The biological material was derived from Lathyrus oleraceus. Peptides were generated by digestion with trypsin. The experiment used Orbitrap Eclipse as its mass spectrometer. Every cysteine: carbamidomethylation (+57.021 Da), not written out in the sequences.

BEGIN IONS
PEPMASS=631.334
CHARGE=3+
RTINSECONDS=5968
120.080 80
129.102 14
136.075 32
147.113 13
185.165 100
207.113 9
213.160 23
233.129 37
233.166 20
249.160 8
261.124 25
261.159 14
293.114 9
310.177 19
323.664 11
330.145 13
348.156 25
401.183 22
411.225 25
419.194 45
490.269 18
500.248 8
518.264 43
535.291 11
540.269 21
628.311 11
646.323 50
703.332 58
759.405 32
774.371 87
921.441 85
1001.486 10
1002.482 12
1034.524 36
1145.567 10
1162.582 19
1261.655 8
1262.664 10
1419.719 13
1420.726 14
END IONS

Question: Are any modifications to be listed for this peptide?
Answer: None.

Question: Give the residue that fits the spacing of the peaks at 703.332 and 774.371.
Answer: The gap amounts to 71.039; the matching residue is alanine (A) at residue mass 71.037.

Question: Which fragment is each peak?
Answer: 147.113 y1, 310.177 y2, 411.225 y3, 540.269 y4, 703.332 y5, 774.371 y6, 921.441 y7, 1034.524 y8, 1162.582 y9, 1261.655 y10, 1419.719 y12, 213.160 b2, 129.102 y1-H2O, 1145.567 y9-NH3, 185.165 a2, 233.129 PY-CO internal, 233.166 LF-CO internal, 261.124 PY internal, 261.159 LF internal, 293.114 YE internal, 330.145 PYS-H2O internal, 348.156 PYS internal, 419.194 PYSA internal, 518.264 PYSAV internal, 646.323 PYSAVQ internal, 120.080 imm F, 136.075 imm Y, 1262.664 y10 iso1, 1420.726 y12 iso1

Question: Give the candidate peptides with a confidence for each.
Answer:
  VIPYSAVQLFAYETYK, 99%

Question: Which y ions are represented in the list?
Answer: y1, y2, y3, y4, y5, y6, y7, y8, y9, y10 and y12.

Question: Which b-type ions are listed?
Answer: b2.

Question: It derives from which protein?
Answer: Uncharacterized protein (KIW84_034204, A0A9D4Y2V5, Pisum sativum), residues 181 to 196.

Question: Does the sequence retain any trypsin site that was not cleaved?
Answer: Zero missed sites.